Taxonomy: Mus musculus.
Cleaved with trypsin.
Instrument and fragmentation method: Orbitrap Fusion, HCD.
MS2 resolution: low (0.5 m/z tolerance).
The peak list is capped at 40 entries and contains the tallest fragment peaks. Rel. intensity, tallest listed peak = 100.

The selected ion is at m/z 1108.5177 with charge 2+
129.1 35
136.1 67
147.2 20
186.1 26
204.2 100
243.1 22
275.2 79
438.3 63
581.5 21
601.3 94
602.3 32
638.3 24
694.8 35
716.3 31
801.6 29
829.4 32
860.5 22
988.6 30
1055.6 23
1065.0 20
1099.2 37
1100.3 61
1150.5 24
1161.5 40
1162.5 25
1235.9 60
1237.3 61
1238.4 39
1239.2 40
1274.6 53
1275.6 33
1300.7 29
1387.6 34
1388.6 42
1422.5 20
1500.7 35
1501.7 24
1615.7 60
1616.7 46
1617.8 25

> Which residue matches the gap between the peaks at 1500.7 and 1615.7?
Observed difference: 115.0. Matching residue: aspartate (D). Residue mass: 115.0.

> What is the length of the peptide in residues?
Residues: 19.

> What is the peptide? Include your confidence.
(pyro)-QMENEGRGFELLLDYYAGK (confidence 0.99)

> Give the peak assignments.
204.2: y2, 601.3: y5, 275.2: y3, 136.1: immonium Y, 438.3: y4, 1615.7: b14, 1274.6: b11, 1616.7: b14 M+1, 1388.6: y12, 1161.5: b10, 1099.2: precursor-18^2+, 129.1: y1-18, 694.8: y12^2+, 1500.7: b13, 1387.6: b12, 1275.6: b11 M+1, 829.4: y7, 602.3: y5 M+1, 716.3: y6, 801.6: y14^2+, 186.1: y2-18, 1162.5: b10 M+1, 1501.7: b13 M+1, 1055.6: y9, 243.1: b2, 581.5: b10^2+, 147.2: y1

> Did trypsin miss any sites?
Yes, 1: after R7.

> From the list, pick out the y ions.
y1, y2, y3, y4, y5, y6, y7, y9, y12 and y14.